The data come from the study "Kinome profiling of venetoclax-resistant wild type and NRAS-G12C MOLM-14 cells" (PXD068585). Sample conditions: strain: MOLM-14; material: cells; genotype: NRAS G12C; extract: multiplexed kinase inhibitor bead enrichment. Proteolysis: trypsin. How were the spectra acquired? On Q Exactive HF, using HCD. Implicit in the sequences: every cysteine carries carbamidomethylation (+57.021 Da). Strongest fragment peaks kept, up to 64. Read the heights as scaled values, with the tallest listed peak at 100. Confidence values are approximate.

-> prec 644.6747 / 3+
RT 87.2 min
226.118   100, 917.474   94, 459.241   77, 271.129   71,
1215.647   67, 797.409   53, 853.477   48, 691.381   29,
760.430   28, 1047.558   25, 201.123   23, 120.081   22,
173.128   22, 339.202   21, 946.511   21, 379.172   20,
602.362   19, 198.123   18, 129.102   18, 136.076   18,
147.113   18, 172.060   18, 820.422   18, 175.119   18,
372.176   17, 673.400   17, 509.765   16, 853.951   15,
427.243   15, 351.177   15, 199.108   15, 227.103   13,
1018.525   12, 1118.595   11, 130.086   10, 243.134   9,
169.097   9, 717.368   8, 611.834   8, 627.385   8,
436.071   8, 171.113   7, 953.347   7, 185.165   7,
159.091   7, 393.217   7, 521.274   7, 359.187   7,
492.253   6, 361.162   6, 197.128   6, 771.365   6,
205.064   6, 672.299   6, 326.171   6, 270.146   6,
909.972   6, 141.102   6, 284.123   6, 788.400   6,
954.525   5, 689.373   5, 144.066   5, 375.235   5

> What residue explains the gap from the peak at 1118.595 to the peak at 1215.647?
Peak-to-peak difference 97.052; matches proline (P), residue mass 97.053.

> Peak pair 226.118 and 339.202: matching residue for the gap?
Spacing 113.084 -> leucine or isoleucine (L/I), residue mass 113.084.

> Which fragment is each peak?
175.119 y1 +R; 375.235 y3 +IS; 602.362 y6 +GGI; 673.400 y7 +A; 760.430 y8 +S; 946.511 y9 +W; 1047.558 y10 +T; 1118.595 y11 +A; 1215.647 y12 +P; 797.409 y16++; 853.951 y17++ +L; 226.118 b2 +PQ; 339.202 b3 +L; 717.368 b7; 359.187 b7++; 788.400 y16-H2O++; 198.123 a2; 689.373 a7; 270.146 internal-PAT; 379.172 internal-PGSH; 159.091 W immonium

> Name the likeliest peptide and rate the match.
{"PQLPGSHPATWSAGGIISR": 0.99}